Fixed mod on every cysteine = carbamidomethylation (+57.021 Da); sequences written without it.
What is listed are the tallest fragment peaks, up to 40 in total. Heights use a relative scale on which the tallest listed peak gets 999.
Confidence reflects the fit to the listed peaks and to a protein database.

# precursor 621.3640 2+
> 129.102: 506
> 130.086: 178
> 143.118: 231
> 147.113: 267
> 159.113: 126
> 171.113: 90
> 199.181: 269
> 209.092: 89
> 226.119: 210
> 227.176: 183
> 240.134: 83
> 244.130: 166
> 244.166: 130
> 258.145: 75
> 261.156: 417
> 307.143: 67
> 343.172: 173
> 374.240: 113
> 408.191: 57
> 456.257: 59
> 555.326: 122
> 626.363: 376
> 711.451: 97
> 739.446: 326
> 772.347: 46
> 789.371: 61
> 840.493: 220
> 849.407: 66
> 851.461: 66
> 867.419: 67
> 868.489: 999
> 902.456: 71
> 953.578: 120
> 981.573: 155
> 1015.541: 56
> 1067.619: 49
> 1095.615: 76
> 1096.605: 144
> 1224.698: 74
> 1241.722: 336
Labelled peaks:
* 147.113 = y1 +K
* 261.156 = y2 +N
* 374.240 = y3 +I
* 343.172 = b3 +RAD
* 456.257 = b4 +L
* 555.326 = b5 +V
* 626.363 = b6 +A
* 739.446 = b7 +L
* 868.489 = b8 +E
* 981.573 = b9 +I
* 1095.615 = b10 +N
* 129.102 = y1-18
* 130.086 = y1-17
* 244.130 = y2-17
* 1067.619 = y10-18
* 851.461 = b8-17
* 711.451 = a7
* 840.493 = a8
* 953.578 = a9
* 1241.722 = parent
* 143.118 = int(VA-28)
* 171.113 = int(VA)
Ranking:
  RADLVALEINK: 99%
Formula: C54H96N16O17
Monoisotopic mass: 1240.7139 Da
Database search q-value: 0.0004
Residues whose order the peaks leave open: R1-D3

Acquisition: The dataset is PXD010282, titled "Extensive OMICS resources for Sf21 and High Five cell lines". Organisms in this study: Spodoptera frugiperda and Trichoplusia ni. Experimental condition: strain: Sf21; material: cells; extract: tryptic peptides, high pH reversed-phase prefractionated; method: MaxQuant Andromeda peak list, HCD FTMS. Proteolysis was carried out with trypsin. Where isotope peaks gave a fragment's charge, it was converted to its singly charged m/z.